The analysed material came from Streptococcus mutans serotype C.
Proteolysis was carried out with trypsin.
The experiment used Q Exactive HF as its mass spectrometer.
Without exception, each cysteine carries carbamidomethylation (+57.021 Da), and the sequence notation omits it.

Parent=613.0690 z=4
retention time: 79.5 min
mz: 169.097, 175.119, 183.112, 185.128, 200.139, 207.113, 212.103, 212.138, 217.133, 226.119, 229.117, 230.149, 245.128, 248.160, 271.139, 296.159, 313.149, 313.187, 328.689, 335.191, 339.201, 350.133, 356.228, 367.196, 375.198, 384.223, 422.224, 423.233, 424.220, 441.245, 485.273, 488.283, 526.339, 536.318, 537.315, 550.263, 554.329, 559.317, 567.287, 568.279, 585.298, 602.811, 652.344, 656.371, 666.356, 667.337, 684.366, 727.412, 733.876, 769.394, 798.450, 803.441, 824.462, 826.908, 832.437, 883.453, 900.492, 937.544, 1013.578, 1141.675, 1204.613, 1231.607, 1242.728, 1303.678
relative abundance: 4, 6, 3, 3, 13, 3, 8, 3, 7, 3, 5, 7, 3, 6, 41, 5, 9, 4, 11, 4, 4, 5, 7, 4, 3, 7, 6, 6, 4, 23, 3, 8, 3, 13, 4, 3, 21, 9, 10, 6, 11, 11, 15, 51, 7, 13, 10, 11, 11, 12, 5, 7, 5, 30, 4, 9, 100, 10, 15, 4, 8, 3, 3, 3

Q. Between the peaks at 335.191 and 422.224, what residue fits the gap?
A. Peak-to-peak difference 87.033; matches serine (S), residue mass 87.032.

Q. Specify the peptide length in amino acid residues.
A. Peptide length = 23 residues.

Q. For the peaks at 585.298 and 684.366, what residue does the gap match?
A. Gap 99.068: valine (V), residue mass 99.068.

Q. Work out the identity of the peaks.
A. 230.149 y2-H2O+; 248.160 y2+; 296.159 b3-NH3+; 313.187 b3+; 335.191 y3+; 350.133 internal DAY; 356.228 a4+; 367.196 b4-NH3+; 384.223 b4+; 422.224 y4+; 567.287 b6-H2O+; 585.298 b6+; 602.811 y11++; 652.344 y12++; 666.356 b7-H2O+; 667.337 b7-NH3+; 684.366 b7+; 733.876 y13++; 769.394 y14++; 826.908 y15++; 832.437 y8+; 883.453 y16++; 1204.613 y11+; 1303.678 y12+

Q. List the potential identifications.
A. QALASNVIDAYVSERPEALSSTK
Est. probability: 99%
Could also be: none close
Probable co-eluting peptide: GVNIPNTKIPFPALAER (3+), giving 175.119 y1+; 271.139 b3+; 375.198 y3+; 488.283 y4+; 559.317 y5+; 656.371 y6+; 803.441 y7+; 824.462 b8+; 900.492 y8+; 937.544 b9+; 1013.578 y9+; 1141.675 y10+